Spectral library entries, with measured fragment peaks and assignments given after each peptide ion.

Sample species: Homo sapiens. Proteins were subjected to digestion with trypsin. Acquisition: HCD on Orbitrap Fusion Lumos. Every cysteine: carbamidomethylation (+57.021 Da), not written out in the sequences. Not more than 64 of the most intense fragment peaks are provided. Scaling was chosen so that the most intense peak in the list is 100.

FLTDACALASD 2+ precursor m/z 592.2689
102.055 6
110.072 10
113.071 2
116.035 3 y1-H2O
120.081 71 Imm-F
129.102 7
131.081 17 int AS-CO
133.043 7 Imm-C(cam)
134.045 46 y1
136.075 7
143.118 2
147.113 3
157.133 2 int AL-CO
159.076 39 int AS
175.119 6
185.055 2
185.128 13 int AL
187.144 4 int LT-CO
197.129 2 int LT-H2O
201.123 2
203.066 18 y2-H2O
204.080 2 int AC-CO
215.138 9 int LT
217.081 5 int TD
221.077 100 y2
231.061 3
232.074 9 int AC
233.165 42 a2
249.124 14
256.091 2
258.145 2
261.160 16 b2
274.103 10 y3-H2O
277.118 18
288.118 2 int TDA
292.113 9 y3
303.111 10 int ACA
303.213 5
314.207 2
327.129 2
344.670 2
345.157 11 int CAL
347.103 7 int DAC
401.205 3 int LTDA
416.196 5 int ACAL
418.139 6 int DACA
428.179 2
448.150 2 int TDAC
501.176 2
519.187 7
520.286 2
537.315 27
548.267 2 b5
614.261 2
632.268 5
644.349 2
707.416 5
708.305 2 b6
751.352 2
761.326 7 b7-H2O
779.337 14 b7
794.454 13
874.410 3 b8-H2O
907.530 5
Match probability: 0.99